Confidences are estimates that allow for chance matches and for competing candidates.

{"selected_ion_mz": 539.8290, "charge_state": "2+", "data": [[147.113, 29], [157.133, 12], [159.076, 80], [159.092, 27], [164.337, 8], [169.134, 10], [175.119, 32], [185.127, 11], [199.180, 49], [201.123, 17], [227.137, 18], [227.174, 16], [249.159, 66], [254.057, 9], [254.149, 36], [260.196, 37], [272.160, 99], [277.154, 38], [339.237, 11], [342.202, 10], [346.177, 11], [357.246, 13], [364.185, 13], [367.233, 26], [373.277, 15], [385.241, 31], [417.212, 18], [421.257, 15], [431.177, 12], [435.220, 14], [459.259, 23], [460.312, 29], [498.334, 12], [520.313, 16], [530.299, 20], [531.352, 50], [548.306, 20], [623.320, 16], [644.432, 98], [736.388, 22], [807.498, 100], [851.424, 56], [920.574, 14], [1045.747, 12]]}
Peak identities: y1 147.113; y2 260.196; y3 373.277; y4 460.312; y5 531.352; y6 644.432; y7 807.498; y8 920.574; b2 159.076; b3 272.160; b4 435.220; b5 548.306; b3-H2O 254.149; b4-H2O 417.212; b5-H2O 530.299; a5 520.313; int AL-CO 157.133; int AL 185.127; int LI-CO 199.180; int SL 201.123; int LI 227.174; int LY-CO 249.159; int LY 277.154; int LASL 385.241
Call: SALYLASLIK
How sure: 0.99
Elemental formula: C51H87N11O14
Calculated monoisotopic mass: 1077.6434 Da
Explained intensity: 72%
Cleavages seen: 8 of 9
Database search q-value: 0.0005
Protein: Aldehyde dehydrogenase X, mitochondrial (ALDH1B1, P30837)
Protein's organism: Homo sapiens
Measured neutral mass: 1077.643 Da
Order taken from the database: S1-A2

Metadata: The sample is from Homo sapiens. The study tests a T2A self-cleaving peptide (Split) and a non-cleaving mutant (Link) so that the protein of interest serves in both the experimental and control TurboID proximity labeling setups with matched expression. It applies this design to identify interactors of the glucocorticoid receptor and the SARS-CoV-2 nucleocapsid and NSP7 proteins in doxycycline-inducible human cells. Experimental condition: material: cells; extract: streptavidin pull-down of biotinylated proteins. The enzyme used for digestion was trypsin. The experiment used Q Exactive HF as its mass spectrometer. Multiply charged fragments may be listed at their singly charged m/z, since the data were charge-deconvoluted.